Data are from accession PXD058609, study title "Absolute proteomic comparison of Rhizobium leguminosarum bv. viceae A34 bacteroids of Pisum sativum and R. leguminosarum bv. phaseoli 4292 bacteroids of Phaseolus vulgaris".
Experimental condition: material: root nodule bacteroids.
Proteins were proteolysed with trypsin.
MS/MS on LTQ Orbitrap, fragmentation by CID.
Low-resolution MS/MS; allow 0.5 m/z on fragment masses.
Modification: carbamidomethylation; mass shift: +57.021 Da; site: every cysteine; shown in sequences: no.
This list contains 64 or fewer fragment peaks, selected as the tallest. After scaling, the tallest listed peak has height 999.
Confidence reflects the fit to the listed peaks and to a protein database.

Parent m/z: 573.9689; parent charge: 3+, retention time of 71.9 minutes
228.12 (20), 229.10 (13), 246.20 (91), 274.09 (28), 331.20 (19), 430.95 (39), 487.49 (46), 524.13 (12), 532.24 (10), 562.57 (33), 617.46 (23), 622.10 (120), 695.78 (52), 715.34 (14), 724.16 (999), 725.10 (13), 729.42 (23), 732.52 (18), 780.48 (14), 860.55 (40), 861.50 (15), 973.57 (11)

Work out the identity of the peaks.
617.46: y5, 973.57: y9, 487.49: y9^2, 622.10: y12^2 +VGL, 695.78: y13^2 +F, 724.16: y14^2 +G, 274.09: b2 +CI, 331.20: b3 +G, 729.42: b7-H2O, 246.20: a2

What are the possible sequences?
  CIGFVGLLGADNAKER (0.99)

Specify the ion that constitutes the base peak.
The identity of the m/z 724.16 peak is y14^2: the last 14 residues (GFVGLLGADNAKER), charge 2+.